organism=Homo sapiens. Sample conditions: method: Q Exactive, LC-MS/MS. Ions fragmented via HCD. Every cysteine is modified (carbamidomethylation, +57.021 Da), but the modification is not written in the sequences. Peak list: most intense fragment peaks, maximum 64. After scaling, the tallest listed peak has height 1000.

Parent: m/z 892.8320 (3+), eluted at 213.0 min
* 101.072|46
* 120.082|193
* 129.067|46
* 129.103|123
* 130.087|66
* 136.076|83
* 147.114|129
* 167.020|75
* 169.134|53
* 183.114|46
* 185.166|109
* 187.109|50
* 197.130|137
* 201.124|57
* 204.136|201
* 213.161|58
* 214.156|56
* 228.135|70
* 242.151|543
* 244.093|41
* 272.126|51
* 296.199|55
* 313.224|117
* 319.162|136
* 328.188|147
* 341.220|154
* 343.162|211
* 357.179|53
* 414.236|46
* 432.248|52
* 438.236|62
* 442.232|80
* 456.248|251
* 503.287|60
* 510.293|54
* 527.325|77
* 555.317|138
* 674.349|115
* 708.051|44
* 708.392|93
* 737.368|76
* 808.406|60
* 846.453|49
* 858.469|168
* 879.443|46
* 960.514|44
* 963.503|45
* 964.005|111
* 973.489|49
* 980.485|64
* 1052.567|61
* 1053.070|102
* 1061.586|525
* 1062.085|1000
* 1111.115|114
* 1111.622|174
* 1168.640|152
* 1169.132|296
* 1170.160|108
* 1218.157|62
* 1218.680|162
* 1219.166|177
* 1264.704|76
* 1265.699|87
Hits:
1. GAIVDVPVGEELLGRVVDALGNAIDGK 0.99
Mods: none | Elemental formula: C117H198N32O39 | Precursor mass error: +9.2 ppm | Share of listed intensity explained: 73% | Protein match: ATP synthase F(1) complex subunit alpha, mitochondrial (ATP5F1A, P25705) | Position in protein: 135-161 | Taxon: Homo sapiens
Fragment ions:
147.114	y1
204.136	y2
319.162	y3
432.248	y4
503.287	y5
674.349	y7
858.469	y9
973.489	y10
1061.586	y21++
1111.115	y22++
1168.640	y23++
1218.157	y24++
129.067	b2
242.151	b3
341.220	b4
456.248	b5
555.317	b6
1265.699	b26++
129.103	y1-H2O
130.087	y1-NH3
187.109	y2-NH3
414.236	y4-H2O
1052.567	y21-H2O++
1053.070	y21-NH3++
438.236	b5-H2O
101.072	a2
214.156	a3
313.224	a4
527.325	a6
169.134	internal-VP-CO
185.166	internal-IV-CO
197.130	internal-VP
213.161	internal-IV
296.199	internal-VPV
328.188	internal-IVD
357.179	internal-DALG
1062.085	y21++ 13C
1111.622	y22++ 13C
1169.132	y23++ 13C